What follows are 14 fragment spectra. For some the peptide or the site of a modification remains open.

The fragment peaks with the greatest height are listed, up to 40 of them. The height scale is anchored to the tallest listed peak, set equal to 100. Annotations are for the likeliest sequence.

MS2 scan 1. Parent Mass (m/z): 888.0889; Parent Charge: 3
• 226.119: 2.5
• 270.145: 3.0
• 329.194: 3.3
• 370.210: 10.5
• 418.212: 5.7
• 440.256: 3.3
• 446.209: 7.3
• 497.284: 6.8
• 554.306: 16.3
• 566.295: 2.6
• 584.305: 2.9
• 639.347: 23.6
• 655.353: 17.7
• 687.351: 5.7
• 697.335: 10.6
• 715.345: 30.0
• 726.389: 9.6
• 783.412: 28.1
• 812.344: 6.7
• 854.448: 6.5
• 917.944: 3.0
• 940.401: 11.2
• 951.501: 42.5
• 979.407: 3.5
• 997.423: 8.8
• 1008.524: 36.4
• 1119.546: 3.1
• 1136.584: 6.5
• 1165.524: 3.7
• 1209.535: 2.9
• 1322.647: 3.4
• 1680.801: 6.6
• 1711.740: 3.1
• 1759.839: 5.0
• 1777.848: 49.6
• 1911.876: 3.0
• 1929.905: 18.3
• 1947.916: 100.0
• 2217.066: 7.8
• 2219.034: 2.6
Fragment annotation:
329.194 → y3 +GPR
497.284 → y5 +PA
554.306 → y6 +G
655.353 → y7 +T
726.389 → y8 +A
783.412 → y9 +G
854.448 → y10 +A
951.501 → y11 +P
1008.524 → y12 +G
1136.584 → y13 +Q
1322.647 → y15 +GE
1680.801 → y19
1777.848 → y20 +P
917.944 → y21^2 +G
1947.916 → y22 +P[Oxidation]
2217.066 → y25 +P[Oxidation]GV
446.209 → b5
715.345 → b8 +P[Oxidation]GV
1119.546 → y13-NH3
1759.839 → y20-H2O
1929.905 → y22-H2O
697.335 → b8-H2O
418.212 → a5
687.351 → a8
226.119 → GPA internal
270.145 → P[Oxidation]GV internal
Hits: {"GLSGMP[Oxidation]GVP[Oxidation]GPP[Oxidation]GTSGEQGPAGATGPAGPR": "70%"}
Neutral mass: 2661.245 Da

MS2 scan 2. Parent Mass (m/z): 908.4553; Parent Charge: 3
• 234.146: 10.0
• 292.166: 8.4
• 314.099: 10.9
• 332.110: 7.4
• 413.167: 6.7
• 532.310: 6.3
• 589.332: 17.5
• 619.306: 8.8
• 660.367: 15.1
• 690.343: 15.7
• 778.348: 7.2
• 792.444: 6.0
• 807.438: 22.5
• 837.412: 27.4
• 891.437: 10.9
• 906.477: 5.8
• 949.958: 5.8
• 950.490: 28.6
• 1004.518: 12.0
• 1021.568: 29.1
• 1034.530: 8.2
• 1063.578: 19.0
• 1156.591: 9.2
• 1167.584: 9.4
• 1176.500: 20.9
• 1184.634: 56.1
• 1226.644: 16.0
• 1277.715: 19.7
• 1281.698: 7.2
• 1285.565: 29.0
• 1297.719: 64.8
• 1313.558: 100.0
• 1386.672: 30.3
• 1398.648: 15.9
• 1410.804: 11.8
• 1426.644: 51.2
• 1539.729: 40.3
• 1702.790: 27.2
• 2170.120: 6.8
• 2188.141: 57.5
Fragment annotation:
234.146 → y2 +SK
532.310 → y5 +GQI
589.332 → y6 +G
660.367 → y7 +A
807.438 → y8 +F
1021.568 → y10 +IT
1184.634 → y11 +Y
1297.719 → y12 +I
1410.804 → y13 +I
2188.141 → y20
1176.500 → b10
1313.558 → b11 +H
1426.644 → b12 +I
1539.729 → b13 +I
1702.790 → b14 +Y
2170.120 → y20-H2O
949.958 → b16-H2O^2
1285.565 → a11
1398.648 → a12
292.166 → YK internal
Hits: {"C[Pyro-carbamidomethyl]TYKPTQEGQHIIYITFAGGQISK": "35%"}
Neutral mass: 2722.344 Da

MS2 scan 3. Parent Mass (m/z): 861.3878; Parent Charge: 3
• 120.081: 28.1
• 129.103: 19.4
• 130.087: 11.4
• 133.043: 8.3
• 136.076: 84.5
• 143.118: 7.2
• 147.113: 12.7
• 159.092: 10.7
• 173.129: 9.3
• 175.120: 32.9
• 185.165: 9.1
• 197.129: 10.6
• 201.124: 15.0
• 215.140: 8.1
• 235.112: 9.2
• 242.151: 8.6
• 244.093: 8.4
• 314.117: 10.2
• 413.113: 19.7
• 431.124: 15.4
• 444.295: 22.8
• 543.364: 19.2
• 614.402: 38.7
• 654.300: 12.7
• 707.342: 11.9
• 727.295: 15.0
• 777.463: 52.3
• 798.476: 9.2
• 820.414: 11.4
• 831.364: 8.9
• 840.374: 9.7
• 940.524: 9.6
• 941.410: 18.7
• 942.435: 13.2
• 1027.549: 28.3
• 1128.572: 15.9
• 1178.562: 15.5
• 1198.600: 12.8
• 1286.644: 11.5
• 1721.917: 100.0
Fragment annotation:
175.120 → y1 +R
654.300 → y5
840.374 → y6 +W
133.043 → immonium C(cam)
136.076 → immonium Y
159.092 → immonium W
Hits: {"LIC[Carbamidomethyl]NIDN[Deamidated]YDSTTEVTWYC[Carbamidomethyl]GVR isolated at M+2": "25%", "LIC[Carbamidomethyl]N[Deamidated]IDNYDSTTEVTWYC[Carbamidomethyl]GVR isolated at M+2": "25%", "LIC[Carbamidomethyl]NIDNYDSTTEVTWYC[Carbamidomethyl]GVR isolated at M+3": "10%"}
Neutral mass: 2581.142 Da (M+2 peak)

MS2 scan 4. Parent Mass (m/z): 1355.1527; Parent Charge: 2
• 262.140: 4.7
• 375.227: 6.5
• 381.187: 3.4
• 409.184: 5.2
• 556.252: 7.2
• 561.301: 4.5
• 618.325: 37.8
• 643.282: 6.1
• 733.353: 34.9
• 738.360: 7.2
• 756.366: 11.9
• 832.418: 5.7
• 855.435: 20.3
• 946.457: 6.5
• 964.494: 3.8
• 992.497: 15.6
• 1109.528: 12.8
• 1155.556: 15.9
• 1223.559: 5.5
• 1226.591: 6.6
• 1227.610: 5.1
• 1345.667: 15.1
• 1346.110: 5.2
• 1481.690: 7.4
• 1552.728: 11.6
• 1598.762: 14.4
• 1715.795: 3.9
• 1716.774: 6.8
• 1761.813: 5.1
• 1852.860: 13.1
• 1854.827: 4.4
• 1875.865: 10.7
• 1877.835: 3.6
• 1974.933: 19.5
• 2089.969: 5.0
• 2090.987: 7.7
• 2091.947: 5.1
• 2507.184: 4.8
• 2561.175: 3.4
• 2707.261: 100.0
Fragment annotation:
262.140 → y2 +DK
375.227 → y3 +L
561.301 → y4 +W
618.325 → y5 +G
733.353 → y6 +N[Deamidated]
832.418 → y7 +V
946.457 → y8 +N
1109.528 → y9 +Y
1481.690 → y13
1552.728 → y14 +A
1715.795 → y15 +Y
1852.860 → y16 +H
2507.184 → y22
409.184 → b4
556.252 → b5 +F
643.282 → b6 +S
756.366 → b7 +L
855.435 → b8 +V
992.497 → b9 +H
1155.556 → b10 +Y
1226.591 → b11 +A
1598.762 → b15
1761.813 → b16 +Y
1875.865 → b17 +N
1974.933 → b18 +V
2089.969 → b19 +N[Deamidated]
2561.175 → b23
738.360 → b7-H2O
381.187 → a4
964.494 → a9
2090.987 → b19+i
Hits: {"AEAHFSLVHYAGTVDYNVN[Deamidated]GWLDK isolated at M+2": "90%"}
Neutral mass: 2708.291 Da (M+2 peak); Stretches of unproven order: A1-E2, A3-H4, G12-D15

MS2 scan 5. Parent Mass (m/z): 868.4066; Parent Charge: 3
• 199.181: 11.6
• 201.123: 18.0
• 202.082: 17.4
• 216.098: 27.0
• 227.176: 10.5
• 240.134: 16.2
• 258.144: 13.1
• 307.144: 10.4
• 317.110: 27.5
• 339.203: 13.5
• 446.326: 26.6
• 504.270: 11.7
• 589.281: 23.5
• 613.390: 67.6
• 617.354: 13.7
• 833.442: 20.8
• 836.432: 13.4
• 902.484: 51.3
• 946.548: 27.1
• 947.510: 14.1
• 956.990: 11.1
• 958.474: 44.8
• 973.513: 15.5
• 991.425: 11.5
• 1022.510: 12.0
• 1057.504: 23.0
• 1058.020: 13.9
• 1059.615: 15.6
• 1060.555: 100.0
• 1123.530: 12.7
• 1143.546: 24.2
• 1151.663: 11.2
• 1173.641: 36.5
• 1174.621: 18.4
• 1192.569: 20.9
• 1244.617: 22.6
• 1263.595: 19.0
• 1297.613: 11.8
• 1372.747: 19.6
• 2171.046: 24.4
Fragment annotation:
504.270 → y4
617.354 → y5 +I
902.484 → y8 +GDI
973.513 → y9 +A
1060.555 → y10 +S
1173.641 → y11 +L
956.990 → y18^2
1022.510 → y19^2 +M
1058.020 → y20^2 +A
1143.546 → y22^2 +NG
202.082 → b3 +SGG
317.110 → b4 +D
1192.569 → y23-NH3^2
216.098 → SAG internal
Hits: {"SGGDNGAMTDAHN[Deamidated]SLLSAGDIIDELK isolated at M+1": "90%"}
Neutral mass: 2602.198 Da (M+1 peak); Stretches of unproven order: S1-G3, N5-G6, T9-L15, G19-I21, D23-K26

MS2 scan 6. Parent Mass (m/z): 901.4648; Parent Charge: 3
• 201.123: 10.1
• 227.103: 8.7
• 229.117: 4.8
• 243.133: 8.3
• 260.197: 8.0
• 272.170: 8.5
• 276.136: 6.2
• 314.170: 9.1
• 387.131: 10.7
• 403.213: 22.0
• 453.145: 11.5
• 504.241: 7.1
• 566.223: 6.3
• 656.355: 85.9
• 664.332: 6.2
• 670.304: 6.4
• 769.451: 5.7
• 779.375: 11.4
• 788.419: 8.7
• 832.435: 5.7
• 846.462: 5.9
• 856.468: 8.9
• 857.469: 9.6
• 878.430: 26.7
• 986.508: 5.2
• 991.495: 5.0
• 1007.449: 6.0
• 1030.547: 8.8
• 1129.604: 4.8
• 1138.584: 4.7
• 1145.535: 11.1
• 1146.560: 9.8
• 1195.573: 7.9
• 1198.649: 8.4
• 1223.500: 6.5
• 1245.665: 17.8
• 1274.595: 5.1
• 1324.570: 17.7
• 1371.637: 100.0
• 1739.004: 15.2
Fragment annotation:
272.170 → y2 +PR
403.213 → y3 +M
656.355 → y6 +PGV
769.451 → y7 +L
856.468 → y8 +S
1145.535 → y10 +C[Carbamidomethyl]E
1274.595 → y11 +E
1371.637 → y12 +P
788.419 → b8
1030.547 → b10 +LE
1129.604 → b11 +V
243.133 → y4-NH3^2
1198.649 → b12-H2O
201.123 → IS internal
227.103 → PE internal
229.117 → EV internal
314.170 → ALE internal
387.131 → PEC[Carbamidomethyl] internal
857.469 → y8+i
Hits: {"IAFAISNALEVSLPEC[Carbamidomethyl]ESLPGVMPR isolated at M+2": "90%"}
Neutral mass: 2701.373 Da (M+2 peak); Stretches of unproven order: I1-A8, L9-E10, S12-L13, C16-E17, P20-V22, P24-R25

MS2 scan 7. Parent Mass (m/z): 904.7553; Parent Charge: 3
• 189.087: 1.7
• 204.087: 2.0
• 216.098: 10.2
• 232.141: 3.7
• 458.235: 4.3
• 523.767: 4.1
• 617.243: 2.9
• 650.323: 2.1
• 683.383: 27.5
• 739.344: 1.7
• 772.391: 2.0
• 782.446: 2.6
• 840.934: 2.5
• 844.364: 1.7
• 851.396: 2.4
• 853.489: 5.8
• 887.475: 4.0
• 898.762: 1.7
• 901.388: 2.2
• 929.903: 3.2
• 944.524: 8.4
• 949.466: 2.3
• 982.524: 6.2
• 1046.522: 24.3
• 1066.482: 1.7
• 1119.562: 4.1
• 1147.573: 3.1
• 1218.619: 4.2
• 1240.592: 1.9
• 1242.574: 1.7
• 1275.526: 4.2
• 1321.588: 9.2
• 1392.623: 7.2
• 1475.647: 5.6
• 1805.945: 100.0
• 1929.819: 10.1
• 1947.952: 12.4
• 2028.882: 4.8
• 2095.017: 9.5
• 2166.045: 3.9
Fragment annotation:
232.141 → y2 +GR
458.235 → y4 +PE
683.383 → y6 +PK
782.446 → y7 +V
853.489 → y8 +A
982.524 → y9 +E
1947.952 → y17
2095.017 → y18 +F
2166.045 → y19 +A
617.243 → b6
1275.526 → b11
929.903 → b16^2
1929.819 → b17 +A
2028.882 → b18 +V
189.087 → a2
898.762 → precursor-NH3^3
Hits: {"DTEEAAFHTLC[Carbamidomethyl]PYGHEAVPKPEGR isolated at M+1": "90%"}
Neutral mass: 2711.244 Da (M+1 peak); Stretches of unproven order: D1-A5, H8-C11, P12-H15, P19-K20, P21-E22, G23-R24

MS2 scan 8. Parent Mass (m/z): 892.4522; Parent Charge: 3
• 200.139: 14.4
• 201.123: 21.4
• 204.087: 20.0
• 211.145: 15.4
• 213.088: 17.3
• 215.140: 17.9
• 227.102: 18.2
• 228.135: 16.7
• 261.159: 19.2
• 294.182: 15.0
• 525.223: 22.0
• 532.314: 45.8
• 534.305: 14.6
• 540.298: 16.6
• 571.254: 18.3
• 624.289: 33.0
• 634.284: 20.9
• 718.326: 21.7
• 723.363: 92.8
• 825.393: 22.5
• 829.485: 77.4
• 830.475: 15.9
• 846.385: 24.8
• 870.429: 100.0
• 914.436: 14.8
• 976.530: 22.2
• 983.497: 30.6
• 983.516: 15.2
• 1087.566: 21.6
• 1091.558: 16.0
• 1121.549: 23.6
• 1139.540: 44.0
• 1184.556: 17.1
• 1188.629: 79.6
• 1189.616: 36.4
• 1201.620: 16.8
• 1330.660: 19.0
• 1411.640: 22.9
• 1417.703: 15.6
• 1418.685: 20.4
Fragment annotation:
532.314 → y5
829.485 → y8 +PTV
976.530 → y9 +F
1091.558 → y10 +D
1188.629 → y11 +P
1417.703 → y13 +DN
525.223 → b4
624.289 → b5 +V
723.363 → b6 +V
870.429 → b7 +F
983.516 → b8 +I
914.436 → b16-NH3^2
200.139 → NI-CO internal
201.123 → IS internal
213.088 → PD internal
228.135 → NI internal
261.159 → FI internal
Hits: {"HC[Carbamidomethyl]NIVVFISSVDNPDFPTVGLNTK isolated at M+2": "90%"}
Neutral mass: 2674.335 Da (M+2 peak); Stretches of unproven order: H1-I4, S9-V11, D12-N13, P17-V19, G20-K24

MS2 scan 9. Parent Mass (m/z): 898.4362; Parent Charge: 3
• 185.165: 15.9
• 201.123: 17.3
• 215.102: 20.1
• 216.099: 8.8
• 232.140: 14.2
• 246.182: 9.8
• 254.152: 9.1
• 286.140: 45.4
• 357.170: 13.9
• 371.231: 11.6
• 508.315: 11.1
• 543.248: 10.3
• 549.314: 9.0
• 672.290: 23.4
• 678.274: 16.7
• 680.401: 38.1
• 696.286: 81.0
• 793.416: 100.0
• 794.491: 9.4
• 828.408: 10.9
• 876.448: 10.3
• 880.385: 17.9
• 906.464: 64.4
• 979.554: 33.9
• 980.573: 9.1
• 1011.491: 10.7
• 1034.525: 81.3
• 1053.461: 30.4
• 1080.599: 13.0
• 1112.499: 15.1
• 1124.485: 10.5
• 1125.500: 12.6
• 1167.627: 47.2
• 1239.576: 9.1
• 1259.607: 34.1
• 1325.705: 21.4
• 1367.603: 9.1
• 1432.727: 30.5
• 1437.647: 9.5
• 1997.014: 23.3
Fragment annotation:
246.182 → y2 +VK
508.315 → y4 +YV
680.401 → y6 +TA
979.554 → y8 +WI
1080.599 → y9 +T
1167.627 → y10 +S
1325.705 → y12 +GT
1997.014 → y18
696.286 → b6
1053.461 → b9 +PPY
1124.485 → b10 +A
678.274 → b6-H2O
Hits: {"KSDDSYPPYANEGTSTWITAYVVK isolated at M+1": "90%"}
Neutral mass: 2692.287 Da (M+1 peak); Stretches of unproven order: K1-Y6, P7-Y9, N11-E12, G13-T14, W17-I18, T19-A20, Y21-V22, V23-K24

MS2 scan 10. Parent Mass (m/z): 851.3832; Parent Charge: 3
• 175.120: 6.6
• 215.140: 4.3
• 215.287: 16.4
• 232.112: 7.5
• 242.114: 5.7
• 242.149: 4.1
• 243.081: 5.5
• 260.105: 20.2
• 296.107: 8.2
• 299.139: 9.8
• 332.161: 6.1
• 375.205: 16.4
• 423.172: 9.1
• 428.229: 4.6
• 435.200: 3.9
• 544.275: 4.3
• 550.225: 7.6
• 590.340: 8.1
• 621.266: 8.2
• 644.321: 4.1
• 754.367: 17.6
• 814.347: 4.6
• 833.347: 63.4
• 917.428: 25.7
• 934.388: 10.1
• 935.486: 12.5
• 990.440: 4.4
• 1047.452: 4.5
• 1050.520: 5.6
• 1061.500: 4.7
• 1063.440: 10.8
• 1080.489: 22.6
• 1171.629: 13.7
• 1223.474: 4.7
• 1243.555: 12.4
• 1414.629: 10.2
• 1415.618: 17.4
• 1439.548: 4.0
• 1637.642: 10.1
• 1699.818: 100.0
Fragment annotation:
435.200 → y3 +C[Carbamidomethyl]QK
550.225 → y4 +D
621.266 → y5 +A
833.347 → y7 +PD
934.388 → y8 +T
1063.440 → y9 +E
1223.474 → y10 +C[Carbamidomethyl]
1439.548 → y12 +SE
1637.642 → y14 +PT
544.275 → b6
242.114 → b3-H2O
Hits: {"STAVNAILGSPTSEC[Carbamidomethyl]ETPDADC[Carbamidomethyl]QK isolated at M+1": "90%"}
Neutral mass: 2551.128 Da (M+1 peak); Stretches of unproven order: S1-A6, I7-S10, P11-T12, S13-E14, P18-D19, C22-K24

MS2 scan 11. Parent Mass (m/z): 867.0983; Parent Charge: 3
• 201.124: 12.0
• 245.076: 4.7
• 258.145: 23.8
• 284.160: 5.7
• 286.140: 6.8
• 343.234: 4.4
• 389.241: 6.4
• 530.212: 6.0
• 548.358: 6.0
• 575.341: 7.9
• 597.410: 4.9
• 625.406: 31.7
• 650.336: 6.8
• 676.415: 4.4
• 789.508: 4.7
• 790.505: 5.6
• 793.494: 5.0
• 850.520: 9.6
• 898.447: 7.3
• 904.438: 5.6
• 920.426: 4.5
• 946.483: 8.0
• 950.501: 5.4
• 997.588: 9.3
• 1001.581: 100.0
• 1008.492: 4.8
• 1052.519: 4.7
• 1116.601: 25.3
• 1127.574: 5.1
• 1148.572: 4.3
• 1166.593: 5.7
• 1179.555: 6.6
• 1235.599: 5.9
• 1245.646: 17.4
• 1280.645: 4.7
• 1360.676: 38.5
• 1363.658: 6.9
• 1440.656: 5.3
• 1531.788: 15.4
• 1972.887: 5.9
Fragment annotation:
389.241 → y3 +LEK
575.341 → y5 +SV
1166.593 → y10
1280.645 → y11 +N
1440.656 → y12 +C[Carbamidomethyl]
1972.887 → y17
625.406 → b5
793.494 → b7 +PA
850.520 → b8 +G
997.588 → b9 +F
258.145 → y2-H2O
597.410 → a5
Hits: {"IREIIPAGFC[Carbamidomethyl]C[Carbamidomethyl]NTDDFISVLEK isolated at M+2": "90%"}
Neutral mass: 2598.273 Da (M+2 peak); Stretches of unproven order: I1-I5, P6-A7, T13-I17, S18-V19, L20-K22

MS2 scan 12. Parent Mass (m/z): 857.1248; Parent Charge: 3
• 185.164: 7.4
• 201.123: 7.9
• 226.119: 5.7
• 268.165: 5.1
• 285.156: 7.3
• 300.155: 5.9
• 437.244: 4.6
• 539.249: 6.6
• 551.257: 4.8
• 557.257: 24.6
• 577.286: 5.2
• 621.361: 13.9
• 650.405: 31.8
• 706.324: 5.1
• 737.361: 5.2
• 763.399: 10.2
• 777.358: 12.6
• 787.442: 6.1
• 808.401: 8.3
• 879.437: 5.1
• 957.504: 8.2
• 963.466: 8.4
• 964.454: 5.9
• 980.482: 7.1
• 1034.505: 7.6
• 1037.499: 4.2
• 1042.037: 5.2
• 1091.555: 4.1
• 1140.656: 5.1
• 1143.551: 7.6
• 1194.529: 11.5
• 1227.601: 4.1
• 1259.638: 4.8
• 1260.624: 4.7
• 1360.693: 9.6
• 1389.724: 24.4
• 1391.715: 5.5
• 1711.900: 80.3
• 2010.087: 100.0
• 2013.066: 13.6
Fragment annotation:
650.405 → y6
787.442 → y7 +H
1389.724 → y13
2010.087 → y19
557.257 → b6
539.249 → b6-H2O
268.165 → PGL internal
621.361 → PPELAL internal
Hits: {"SSDPGLPPELALPAEAYAHPPPLAR isolated at M+3": "60%"}
Neutral mass: 2568.353 Da (M+3 peak)

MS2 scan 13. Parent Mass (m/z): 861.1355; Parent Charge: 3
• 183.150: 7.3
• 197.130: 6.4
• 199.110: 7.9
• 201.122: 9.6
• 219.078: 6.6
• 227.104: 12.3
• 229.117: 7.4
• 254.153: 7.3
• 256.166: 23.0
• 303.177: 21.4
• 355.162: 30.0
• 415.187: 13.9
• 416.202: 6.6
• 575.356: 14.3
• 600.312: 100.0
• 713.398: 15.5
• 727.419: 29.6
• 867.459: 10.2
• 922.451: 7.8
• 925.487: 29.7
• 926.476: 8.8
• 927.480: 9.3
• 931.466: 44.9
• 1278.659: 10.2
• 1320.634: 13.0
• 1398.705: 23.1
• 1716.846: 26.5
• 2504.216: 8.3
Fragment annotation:
303.177 → y2 +QR
600.312 → y5 +PAE
713.398 → y6 +L
931.466 → y8 +AM[Oxidation]
1398.705 → y12
927.480 → y16^2
256.166 → b3 +AAL
727.419 → b7
415.187 → y3-NH3
199.110 → TP internal
219.078 → AM[Oxidation] internal
227.104 → PE internal
355.162 → PEQ internal
Hits: {"AALIMQVLQLTPEQIAM[Oxidation]LPAEQR isolated at M+1": "90%"}
Neutral mass: 2580.385 Da (M+1 peak); Stretches of unproven order: A1-L3, I4-V7, L8-T11, P12-I15, A16-M17, P19-E21, Q22-R23

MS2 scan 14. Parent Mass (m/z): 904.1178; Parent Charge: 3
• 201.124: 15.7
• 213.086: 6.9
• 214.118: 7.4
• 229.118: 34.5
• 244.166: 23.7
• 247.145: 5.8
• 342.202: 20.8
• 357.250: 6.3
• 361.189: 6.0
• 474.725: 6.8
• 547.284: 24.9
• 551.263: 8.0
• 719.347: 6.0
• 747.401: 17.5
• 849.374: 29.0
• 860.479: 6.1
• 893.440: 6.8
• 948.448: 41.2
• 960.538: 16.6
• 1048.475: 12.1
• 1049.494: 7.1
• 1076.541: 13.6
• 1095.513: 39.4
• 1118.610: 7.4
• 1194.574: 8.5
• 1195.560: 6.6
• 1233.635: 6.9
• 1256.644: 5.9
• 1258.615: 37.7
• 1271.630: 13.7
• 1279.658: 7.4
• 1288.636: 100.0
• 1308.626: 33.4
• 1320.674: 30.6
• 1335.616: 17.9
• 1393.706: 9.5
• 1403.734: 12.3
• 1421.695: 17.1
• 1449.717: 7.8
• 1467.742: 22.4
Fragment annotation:
547.284 → y5
747.401 → y7 +TV
860.479 → y8 +I
1288.636 → y12
849.374 → b7
948.448 → b8 +V
474.725 → b8^2
1095.513 → b9 +F
1194.574 → b10 +V
1308.626 → b11 +N
1421.695 → b12 +L
201.124 → y2-NH3
1271.630 → y12-NH3
1393.706 → a12
213.086 → PD internal
214.118 → VN internal
229.118 → DL internal
247.145 → VF internal
361.189 → FVN internal
Hits: {"DRSDLFDVFVNLPDSEITVSQNAK isolated at M+1": "90%"}
Neutral mass: 2709.332 Da (M+1 peak); Stretches of unproven order: D1-D7, P13-E16, T18-V19, S20-K24

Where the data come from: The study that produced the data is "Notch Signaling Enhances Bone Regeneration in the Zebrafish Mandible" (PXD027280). Organism(s): Danio rerio. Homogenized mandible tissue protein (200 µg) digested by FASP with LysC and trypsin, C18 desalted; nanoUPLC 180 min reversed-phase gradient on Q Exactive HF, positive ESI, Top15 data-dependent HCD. Proteolysis: trypsin. The mass spectrometer used for acquisition was Q Exactive HF. Note that fragments of known charge are reported as if singly charged.